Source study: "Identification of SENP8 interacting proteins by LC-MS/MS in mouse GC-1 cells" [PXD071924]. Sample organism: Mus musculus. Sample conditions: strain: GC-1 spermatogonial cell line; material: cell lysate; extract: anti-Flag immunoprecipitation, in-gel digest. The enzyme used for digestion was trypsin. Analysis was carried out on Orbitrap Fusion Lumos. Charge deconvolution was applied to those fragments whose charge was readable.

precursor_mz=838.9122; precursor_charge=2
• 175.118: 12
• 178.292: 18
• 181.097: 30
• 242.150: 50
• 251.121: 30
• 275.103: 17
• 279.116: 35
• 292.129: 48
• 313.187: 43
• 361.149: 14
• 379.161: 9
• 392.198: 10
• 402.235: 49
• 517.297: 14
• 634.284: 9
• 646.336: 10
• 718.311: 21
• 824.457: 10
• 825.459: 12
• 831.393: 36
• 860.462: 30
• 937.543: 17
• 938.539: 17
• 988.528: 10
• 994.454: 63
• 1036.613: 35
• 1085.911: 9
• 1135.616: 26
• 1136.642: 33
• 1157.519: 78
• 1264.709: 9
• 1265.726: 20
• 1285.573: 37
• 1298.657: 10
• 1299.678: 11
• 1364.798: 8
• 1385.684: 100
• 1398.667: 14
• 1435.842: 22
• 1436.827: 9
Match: YQSYFQTIEELQK (very high, 99%)
Modifications: none | Intensity explained: 25% | Cleavages seen: 6 of 12 | Precursor neutral mass: 1675.810 Da | Termini: one end was not made by the enzyme
Fragment ions: 1385.684: y11, 292.129: b2, 860.462: y7, 275.103: b2-NH3, 517.297: y4, 361.149: b3-H2O, 988.528: y8, 646.336: y5, 1298.657: y10, 379.161: b3